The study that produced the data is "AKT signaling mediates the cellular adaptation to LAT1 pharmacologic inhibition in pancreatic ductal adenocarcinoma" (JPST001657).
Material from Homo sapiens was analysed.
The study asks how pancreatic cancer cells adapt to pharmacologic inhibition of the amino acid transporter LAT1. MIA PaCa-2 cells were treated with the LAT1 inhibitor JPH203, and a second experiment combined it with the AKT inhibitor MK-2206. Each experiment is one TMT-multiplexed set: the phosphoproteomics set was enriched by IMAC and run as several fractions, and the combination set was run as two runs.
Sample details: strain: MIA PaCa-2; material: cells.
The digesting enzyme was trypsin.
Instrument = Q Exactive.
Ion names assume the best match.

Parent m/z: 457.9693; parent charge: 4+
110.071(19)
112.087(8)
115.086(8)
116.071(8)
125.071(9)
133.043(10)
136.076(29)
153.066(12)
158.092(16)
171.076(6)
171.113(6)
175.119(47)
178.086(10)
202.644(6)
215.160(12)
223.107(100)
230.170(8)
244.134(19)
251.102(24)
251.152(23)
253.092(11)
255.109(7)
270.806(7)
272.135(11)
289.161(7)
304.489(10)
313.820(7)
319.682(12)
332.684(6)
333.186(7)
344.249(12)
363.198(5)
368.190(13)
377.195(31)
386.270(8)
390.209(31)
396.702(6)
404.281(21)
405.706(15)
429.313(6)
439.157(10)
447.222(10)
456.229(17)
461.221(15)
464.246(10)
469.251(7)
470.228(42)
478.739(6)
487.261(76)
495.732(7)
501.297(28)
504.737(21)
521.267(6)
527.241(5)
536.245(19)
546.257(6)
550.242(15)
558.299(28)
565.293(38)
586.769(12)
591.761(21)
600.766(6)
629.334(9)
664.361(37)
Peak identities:
| m/z | ion |
|---|---|
| 175.119 | y1 |
| 289.161 | y2 |
| 390.209 | y3 |
| 487.261 | y4 |
| 244.134 | y4(2+) |
| 558.299 | y5 |
| 629.334 | y6 |
| 386.270 | b1 |
| 501.297 | b2 |
| 251.152 | b2(2+) |
| 319.682 | b3(2+) |
| 377.195 | b4(2+) |
| 405.706 | b5(2+) |
| 270.806 | b5(3+) |
| 470.228 | b6(2+) |
| 313.820 | b6(3+) |
| 550.242 | b7(2+) |
| 600.766 | b8(2+) |
| 158.092 | y1-17 |
| 272.135 | y2-17 |
| 469.251 | y4-18 |
| 368.190 | b4-18(2+) |
| 396.702 | b5-18(2+) |
| 461.221 | b6-18(2+) |
| 591.761 | b8-18(2+) |
| 253.092 | internal N[Deamidated]H |
| 439.157 | internal HDGE |
| 110.071 | immonium H |
| 112.087 | immonium R-17 |
| 133.043 | immonium C(cam) |
| 230.170 | intact tag |
Best hit: [TMT6plex]-RN[Deamidated]HDGEC[Carbamidomethyl]TAAPTNR [99%]
Modifications: a TMT 6/10/11-plex tag on the N-terminus, deamidation on N2 and carbamidomethylation on C7; Matched intensity: 53%; Bonds covered: 13 of 13; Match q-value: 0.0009; From protein: Nuclear pore complex protein Nup160 (NUP160, Q12769); Organism: Homo sapiens; Residues whose order the peaks leave open: none